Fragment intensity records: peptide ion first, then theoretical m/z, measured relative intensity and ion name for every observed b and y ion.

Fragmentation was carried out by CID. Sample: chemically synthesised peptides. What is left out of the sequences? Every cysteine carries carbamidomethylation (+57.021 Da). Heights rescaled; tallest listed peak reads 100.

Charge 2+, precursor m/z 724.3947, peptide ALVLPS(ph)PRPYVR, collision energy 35
274.187 1 y2+
284.197 17 b3+
394.232 20 y6++
397.281 12 b4+
437.251 5 y3+
457.747 2 b8++
477.731 100 y7++
494.334 1 b5+
506.273 2 b9++
526.258 81 y8++
534.303 70 y4+
582.800 13 y9++
587.805 3 b10++
632.334 12 y10++
637.339 9 b11++
661.332 11 b6+
688.876 5 y11++
690.405 1 y5+
787.457 44 y6+
914.486 42 b8+
954.456 5 y7+
1051.508 38 y8+
1164.593 2 y9+
1263.661 2 y10+
1273.670 3 b11+

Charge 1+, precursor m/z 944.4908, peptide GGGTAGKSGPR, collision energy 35
329.193 28 y3+
344.156 16 b5+
401.178 12 b6+
416.225 28 y4+
529.273 52 b7+
544.320 34 y5+
601.342 20 y6+
616.305 97 b8+
672.379 53 y7+
673.326 100 b9+
770.379 48 b10+
773.426 19 y8+
830.448 49 y9+
887.469 14 y10+

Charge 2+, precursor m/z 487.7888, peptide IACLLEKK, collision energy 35
147.113 8 y1+
185.128 17 b2+
259.171 17 y4++
275.208 58 y2+
345.159 25 b3+
395.728 100 y6++
404.250 8 y3+
431.247 100 y7++
458.243 17 b4+
517.334 33 y4+
571.327 17 b5+
630.419 42 y5+
700.370 100 b6+
790.449 100 y6+
828.465 8 b7+
861.486 33 y7+

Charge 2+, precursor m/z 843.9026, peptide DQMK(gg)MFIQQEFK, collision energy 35
244.093 5 b2+
294.181 12 y2+
375.133 9 b3+
423.224 9 y3+
448.194 2 b6++
470.250 1 y7++
504.736 13 b7++
551.282 25 y4+
617.271 23 b4+
656.840 24 y9++
679.341 61 y5+
697.316 4 b10++
722.360 80 y10++
748.312 28 b5+
770.850 2 b11++
786.389 9 y11++
792.425 50 y6+
895.380 19 b6+
939.493 79 y7+
1008.464 37 b7+
1070.534 100 y8+
1136.523 16 b8+
1264.581 12 b9+
1312.672 27 y9+
1393.624 16 b10+
1443.712 10 y10+
1540.692 11 b11+

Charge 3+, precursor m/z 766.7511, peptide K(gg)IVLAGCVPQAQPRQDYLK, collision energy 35
260.197 1 y2+
356.229 17 b2+
423.260 11 y3+
428.739 2 b7++
455.298 29 b3+
460.253 1 y7++
524.283 2 y8++
526.800 2 b9++
538.287 1 y4+
559.801 4 y9++
568.382 18 b4+
590.829 1 b10++
623.831 6 y10++
639.419 24 b5+
666.346 2 y5+
672.357 18 y11++
690.377 7 b12++
696.440 5 b6+
721.891 6 y12++
738.903 4 b13++
801.906 10 y13++
816.954 2 b14++
822.447 1 y6+
830.417 48 y14++
856.471 2 b7+
865.936 97 y15++
919.500 7 y7+
922.478 82 y16++
938.497 9 b16++
955.539 6 b8+
972.012 100 y17++
1020.028 2 b17++
1028.554 10 y18++
1047.558 3 y8+
1052.592 2 b9+
1076.570 9 b18++
1118.595 2 y9+
1343.707 9 y11+